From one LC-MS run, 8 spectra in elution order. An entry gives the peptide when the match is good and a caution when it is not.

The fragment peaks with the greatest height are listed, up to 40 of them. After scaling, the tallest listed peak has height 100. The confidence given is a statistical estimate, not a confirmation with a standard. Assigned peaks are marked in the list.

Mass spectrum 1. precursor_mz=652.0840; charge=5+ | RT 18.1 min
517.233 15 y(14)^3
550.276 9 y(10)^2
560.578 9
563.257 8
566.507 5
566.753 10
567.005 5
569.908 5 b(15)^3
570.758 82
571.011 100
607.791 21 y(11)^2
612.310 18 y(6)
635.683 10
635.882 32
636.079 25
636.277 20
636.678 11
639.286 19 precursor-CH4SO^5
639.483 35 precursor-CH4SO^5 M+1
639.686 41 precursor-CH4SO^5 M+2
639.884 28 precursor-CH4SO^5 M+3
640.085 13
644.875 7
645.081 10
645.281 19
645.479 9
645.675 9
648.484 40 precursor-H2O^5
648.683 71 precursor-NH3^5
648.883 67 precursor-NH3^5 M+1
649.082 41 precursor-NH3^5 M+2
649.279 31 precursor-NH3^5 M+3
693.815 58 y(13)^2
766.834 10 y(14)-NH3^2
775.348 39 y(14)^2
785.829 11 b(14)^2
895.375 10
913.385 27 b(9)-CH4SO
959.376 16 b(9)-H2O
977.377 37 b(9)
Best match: EGSRPMM(ox)GDHRDGQHYGDDRHGHGGPPER
Conf.: low, 45%
Close rivals: EGSRPM(ox)MGDHRDGQHYGDDRHGHGGPPER (low, 45%)

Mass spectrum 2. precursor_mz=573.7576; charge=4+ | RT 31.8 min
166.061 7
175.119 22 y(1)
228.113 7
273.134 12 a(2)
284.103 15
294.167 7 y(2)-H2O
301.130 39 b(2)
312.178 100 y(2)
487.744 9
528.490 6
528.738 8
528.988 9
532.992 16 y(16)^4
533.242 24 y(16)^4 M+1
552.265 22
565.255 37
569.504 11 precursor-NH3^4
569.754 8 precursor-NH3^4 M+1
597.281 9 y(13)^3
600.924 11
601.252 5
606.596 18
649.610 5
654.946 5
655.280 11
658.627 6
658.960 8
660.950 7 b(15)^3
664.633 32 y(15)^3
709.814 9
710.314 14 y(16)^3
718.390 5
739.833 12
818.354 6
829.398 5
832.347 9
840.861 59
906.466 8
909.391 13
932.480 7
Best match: YHSDFNRQDRFHDFDHR
Conf.: fairly high, 90%

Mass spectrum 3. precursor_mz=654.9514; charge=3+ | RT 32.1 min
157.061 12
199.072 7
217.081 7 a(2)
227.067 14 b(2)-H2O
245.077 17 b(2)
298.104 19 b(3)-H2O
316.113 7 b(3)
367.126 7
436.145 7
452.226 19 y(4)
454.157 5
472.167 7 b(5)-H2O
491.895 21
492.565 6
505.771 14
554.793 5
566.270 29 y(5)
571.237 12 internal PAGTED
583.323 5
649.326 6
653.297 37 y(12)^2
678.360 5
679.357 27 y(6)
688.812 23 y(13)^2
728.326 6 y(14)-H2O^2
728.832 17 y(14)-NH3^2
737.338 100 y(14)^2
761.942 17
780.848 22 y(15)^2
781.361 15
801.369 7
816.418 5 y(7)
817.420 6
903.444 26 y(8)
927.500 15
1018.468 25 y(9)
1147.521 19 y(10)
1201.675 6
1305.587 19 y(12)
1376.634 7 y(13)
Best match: EDASSPAGTEDSHLNGYGR
Conf.: high, 99%

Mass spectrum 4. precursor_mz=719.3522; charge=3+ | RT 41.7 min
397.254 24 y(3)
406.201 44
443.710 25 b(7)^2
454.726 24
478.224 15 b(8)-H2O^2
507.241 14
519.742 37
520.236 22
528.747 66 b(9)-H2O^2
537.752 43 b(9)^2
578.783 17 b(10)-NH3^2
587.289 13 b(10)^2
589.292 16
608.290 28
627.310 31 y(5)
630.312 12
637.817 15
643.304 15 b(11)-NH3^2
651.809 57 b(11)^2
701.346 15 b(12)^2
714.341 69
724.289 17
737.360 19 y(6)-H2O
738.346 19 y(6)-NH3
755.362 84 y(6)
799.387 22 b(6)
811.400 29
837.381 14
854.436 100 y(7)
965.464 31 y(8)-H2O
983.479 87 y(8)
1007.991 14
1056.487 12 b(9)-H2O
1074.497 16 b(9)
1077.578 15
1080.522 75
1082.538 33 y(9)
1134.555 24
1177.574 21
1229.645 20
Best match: (carb)-VTFRHDSSTVEVQDDHIK
Conf.: fairly high, 90%

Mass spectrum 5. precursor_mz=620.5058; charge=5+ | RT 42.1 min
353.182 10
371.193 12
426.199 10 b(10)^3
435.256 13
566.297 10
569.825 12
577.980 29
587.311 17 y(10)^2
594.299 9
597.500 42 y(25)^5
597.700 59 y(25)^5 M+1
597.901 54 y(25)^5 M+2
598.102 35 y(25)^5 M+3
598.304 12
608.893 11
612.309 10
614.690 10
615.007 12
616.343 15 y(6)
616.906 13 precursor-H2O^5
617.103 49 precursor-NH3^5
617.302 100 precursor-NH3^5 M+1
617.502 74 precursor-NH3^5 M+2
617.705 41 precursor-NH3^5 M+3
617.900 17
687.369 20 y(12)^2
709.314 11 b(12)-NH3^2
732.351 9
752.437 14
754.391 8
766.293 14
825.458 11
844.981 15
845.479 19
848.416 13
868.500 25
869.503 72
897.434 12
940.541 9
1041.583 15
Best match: DRERPMYGRDSAYQSITHYRPVSASR
Conf.: low, 60%

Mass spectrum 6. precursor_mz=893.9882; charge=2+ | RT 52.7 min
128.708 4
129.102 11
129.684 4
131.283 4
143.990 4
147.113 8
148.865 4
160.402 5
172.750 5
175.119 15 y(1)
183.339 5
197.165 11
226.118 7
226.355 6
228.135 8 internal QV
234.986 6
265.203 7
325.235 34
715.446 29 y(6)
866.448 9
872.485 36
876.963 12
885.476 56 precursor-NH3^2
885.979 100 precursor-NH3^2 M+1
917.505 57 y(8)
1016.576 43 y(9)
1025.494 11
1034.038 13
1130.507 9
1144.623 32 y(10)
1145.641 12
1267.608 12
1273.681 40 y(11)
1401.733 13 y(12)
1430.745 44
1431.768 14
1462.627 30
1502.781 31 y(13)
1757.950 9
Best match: (carb)-KLTQEQVSDSQVLIR
Conf.: high, 99%

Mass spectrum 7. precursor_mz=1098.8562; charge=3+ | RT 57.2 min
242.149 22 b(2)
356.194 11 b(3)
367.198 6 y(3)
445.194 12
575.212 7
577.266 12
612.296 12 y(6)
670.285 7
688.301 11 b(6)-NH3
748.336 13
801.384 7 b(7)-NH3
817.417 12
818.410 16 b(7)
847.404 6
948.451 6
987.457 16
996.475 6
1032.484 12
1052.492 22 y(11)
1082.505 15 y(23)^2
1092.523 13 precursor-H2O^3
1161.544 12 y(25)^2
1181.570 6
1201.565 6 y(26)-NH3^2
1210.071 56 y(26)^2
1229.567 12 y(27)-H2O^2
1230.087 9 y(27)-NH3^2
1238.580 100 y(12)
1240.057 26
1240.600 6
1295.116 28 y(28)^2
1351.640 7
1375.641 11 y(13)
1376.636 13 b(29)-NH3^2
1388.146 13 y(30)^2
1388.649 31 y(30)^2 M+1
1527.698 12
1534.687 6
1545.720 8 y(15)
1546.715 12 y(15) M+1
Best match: LQNYGELGPGTTGASSSGAGLHWGGPTQSSAYGK picked at isotope +1
Conf.: fairly high, 90%

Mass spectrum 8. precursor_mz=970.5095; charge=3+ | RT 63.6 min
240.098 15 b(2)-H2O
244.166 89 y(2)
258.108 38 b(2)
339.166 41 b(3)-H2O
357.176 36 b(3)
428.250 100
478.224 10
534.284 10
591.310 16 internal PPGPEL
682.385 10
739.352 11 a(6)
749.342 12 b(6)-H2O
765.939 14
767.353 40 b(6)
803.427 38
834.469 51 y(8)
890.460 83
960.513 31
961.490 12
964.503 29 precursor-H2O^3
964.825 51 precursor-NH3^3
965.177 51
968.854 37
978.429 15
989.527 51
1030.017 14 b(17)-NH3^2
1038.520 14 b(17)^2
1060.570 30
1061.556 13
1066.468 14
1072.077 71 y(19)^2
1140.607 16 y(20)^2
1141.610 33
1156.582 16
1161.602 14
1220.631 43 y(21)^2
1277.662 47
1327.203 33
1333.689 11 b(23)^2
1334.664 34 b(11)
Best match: EQVLC(cam)HPLLEDRLALC(cam)QPPGPELPK
Conf.: fairly high, 90%
Probable second peptide in the scan: EYSNHSIFSPSLEEQTAVSGAVNDSIK [z=3] - 803.427 -> y(8) | 890.460 -> y(9) | 978.429 -> b(8) | 989.527 -> y(10) | 1161.602 -> y(12)

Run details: Sample organism: Homo sapiens. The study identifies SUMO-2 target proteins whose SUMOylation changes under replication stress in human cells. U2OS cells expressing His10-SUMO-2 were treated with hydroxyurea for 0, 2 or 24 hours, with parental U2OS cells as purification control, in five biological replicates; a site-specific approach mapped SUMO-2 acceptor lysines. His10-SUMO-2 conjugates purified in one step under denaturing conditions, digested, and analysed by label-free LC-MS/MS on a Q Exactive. Sample conditions: strain: U2OS; treatment: hydroxyurea; time: 24 h; extract: His10-SUMO-2 conjugate purification (denaturing). Digested with trypsin. The peptide ions were fragmented by HCD.